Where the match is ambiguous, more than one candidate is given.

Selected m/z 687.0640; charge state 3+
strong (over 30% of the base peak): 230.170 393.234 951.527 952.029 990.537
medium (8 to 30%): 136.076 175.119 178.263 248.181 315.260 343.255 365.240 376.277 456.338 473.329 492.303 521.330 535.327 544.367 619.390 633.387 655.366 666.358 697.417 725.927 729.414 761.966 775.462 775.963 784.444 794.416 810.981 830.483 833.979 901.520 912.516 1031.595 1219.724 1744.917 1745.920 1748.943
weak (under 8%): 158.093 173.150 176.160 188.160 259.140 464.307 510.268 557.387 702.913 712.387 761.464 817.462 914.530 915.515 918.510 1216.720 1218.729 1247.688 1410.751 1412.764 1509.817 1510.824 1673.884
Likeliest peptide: [TMT6plex]-YVYGK[TMT6plex]PVQGVAYTR - 99%
Precursor error: +1.6 ppm
Explained intensity: 49%
Bond coverage: 11 of 13
Order not fixed by the main ion series: P6-V7, Y12-T13
Labelled peaks: 136.076 imm Y | 158.093 y1-17 | 175.119 y1 | 230.170 intact tag | 259.140 y2-17 | 365.240 a1 | 393.234 b1 | 464.307 a2 | 492.303 b2 | 510.268 y4 | 535.327 b5(2+) | 633.387 b7(2+) | 655.366 b3 | 666.358 y6 | 697.417 b8(2+) | 702.913 y11(2+) | 712.387 b4 | 725.927 b9(2+) | 775.462 b10(2+) | 775.963 b10(2+) M+1 | 784.444 y12(2+) | 794.416 y7 | 810.981 b11(2+) | 833.979 y13(2+) | 990.537 y9

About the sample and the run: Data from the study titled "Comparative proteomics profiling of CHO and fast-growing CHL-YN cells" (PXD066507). The analysed material came from Cricetulus griseus. Digest: trypsin. How were the spectra acquired? On Orbitrap Fusion Lumos, using HCD.